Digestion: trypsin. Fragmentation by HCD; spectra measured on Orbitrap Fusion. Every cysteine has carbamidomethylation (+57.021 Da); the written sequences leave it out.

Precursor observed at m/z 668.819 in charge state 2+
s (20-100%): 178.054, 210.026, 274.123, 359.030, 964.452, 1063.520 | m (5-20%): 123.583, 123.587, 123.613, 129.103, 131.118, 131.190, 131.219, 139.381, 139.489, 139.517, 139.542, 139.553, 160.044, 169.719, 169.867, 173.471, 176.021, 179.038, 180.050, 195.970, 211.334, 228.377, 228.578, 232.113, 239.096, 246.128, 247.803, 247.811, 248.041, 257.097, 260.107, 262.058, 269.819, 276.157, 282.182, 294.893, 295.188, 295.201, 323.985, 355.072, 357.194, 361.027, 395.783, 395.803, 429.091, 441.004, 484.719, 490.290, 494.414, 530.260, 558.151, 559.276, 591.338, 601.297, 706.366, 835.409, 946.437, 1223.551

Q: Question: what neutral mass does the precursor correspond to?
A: 1335.623 Da, which is the difference m/z − 1.00728 multiplied by 2.

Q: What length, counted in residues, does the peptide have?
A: Number of residues: 11.

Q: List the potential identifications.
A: ICVEEDTTIEK, confident

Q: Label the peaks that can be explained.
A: 129.103 = y1-H2O+, 246.128 = a2+, 274.123 = b2+, 276.157 = y2+, 490.290 = y4+, 591.338 = y5+, 706.366 = y6+, 835.409 = y7+, 946.437 = y8-H2O+, 964.452 = y8+, 1063.520 = y9+, 1223.551 = y10+

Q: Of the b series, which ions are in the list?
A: b2.

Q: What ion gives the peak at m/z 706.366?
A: mz=706.366; ion=y6+; description=the last 6 residues (DTTIEK), charge 1+

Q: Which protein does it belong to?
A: Putative inosine-5'-monophosphate dehydrogenase related protein II (PAB2191, Q1Q1N9, Kuenenia stuttgartiensis), residues 82 to 92.